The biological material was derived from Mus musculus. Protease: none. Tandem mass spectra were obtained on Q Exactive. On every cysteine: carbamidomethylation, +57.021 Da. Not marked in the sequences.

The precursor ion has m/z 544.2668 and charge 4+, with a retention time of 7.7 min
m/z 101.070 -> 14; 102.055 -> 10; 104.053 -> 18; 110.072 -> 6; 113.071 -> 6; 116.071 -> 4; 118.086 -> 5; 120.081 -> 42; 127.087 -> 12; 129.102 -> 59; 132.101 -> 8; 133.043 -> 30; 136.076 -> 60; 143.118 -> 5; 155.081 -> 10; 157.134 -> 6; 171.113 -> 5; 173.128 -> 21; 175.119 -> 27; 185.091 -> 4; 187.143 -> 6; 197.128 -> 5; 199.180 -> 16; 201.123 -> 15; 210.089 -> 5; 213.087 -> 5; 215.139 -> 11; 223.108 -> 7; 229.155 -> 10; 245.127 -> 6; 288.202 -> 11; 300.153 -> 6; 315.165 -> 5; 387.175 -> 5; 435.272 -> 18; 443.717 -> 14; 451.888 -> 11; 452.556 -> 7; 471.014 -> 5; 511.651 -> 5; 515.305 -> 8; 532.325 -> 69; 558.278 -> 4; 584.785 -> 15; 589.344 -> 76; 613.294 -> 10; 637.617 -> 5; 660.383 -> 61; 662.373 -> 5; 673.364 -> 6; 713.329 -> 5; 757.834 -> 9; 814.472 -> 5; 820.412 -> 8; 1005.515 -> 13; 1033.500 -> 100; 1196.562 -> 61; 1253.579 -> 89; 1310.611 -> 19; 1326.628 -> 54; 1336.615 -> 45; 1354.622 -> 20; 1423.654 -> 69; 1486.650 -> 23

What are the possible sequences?
RCNRGELFYGTCAGPFLR
ID confidence: firm, 99%

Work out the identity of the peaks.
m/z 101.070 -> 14 [?]; 102.055 -> 10 [E immonium]; 104.053 -> 18 [?]; 110.072 -> 6 [?]; 113.071 -> 6 [?]; 116.071 -> 4 [?]; 118.086 -> 5 [?]; 120.081 -> 42 [F immonium]; 127.087 -> 12 [internal GP-CO]; 129.102 -> 59 [?]; 132.101 -> 8 [?]; 133.043 -> 30 [C(cam) immonium]; 136.076 -> 60 [Y immonium]; 143.118 -> 5 [?]; 155.081 -> 10 [internal GP]; 157.134 -> 6 [?]; 171.113 -> 5 [?]; 173.128 -> 21 [?]; 175.119 -> 27 [y1]; 185.091 -> 4 [?]; 187.143 -> 6 [?]; 197.128 -> 5 [?]; 199.180 -> 16 [?]; 201.123 -> 15 [?]; 210.089 -> 5 [?]; 213.087 -> 5 [?]; 215.139 -> 11 [?]; 223.108 -> 7 [?]; 229.155 -> 10 [?]; 245.127 -> 6 [internal PF]; 288.202 -> 11 [y2]; 300.153 -> 6 [internal GEL]; 315.165 -> 5 [?]; 387.175 -> 5 [b6++]; 435.272 -> 18 [y3]; 443.717 -> 14 [b7++]; 451.888 -> 11 [?]; 452.556 -> 7 [?]; 471.014 -> 5 [?]; 511.651 -> 5 [?]; 515.305 -> 8 [?]; 532.325 -> 69 [y4]; 558.278 -> 4 [?]; 584.785 -> 15 [?]; 589.344 -> 76 [y5]; 613.294 -> 10 [?]; 637.617 -> 5 [?]; 660.383 -> 61 [y6]; 662.373 -> 5 [?]; 673.364 -> 6 [?]; 713.329 -> 5 [?]; 757.834 -> 9 [b12++]; 814.472 -> 5 [?]; 820.412 -> 8 [y7]; 1005.515 -> 13 [?]; 1033.500 -> 100 [b8]; 1196.562 -> 61 [b9]; 1253.579 -> 89 [b10]; 1310.611 -> 19 [?]; 1326.628 -> 54 [a11]; 1336.615 -> 45 [b11-H2O]; 1354.622 -> 20 [b11]; 1423.654 -> 69 [?]; 1486.650 -> 23 [?]

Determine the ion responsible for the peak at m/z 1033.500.
The peak at m/z 1033.500 belongs to b8, i.e. the first 8 residues (RCNRGELF), charge 1+.

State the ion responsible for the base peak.
The ion at m/z 1033.500 is b8, corresponding to the first 8 residues (RCNRGELF), charge 1+.

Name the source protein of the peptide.
Alpha-defensin 21 (Defa21, Q8C1P2), residues 70 to 87 (shared; other genes: 1).

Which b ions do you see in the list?
b6, b7, b8, b9, b10, b11 and b12.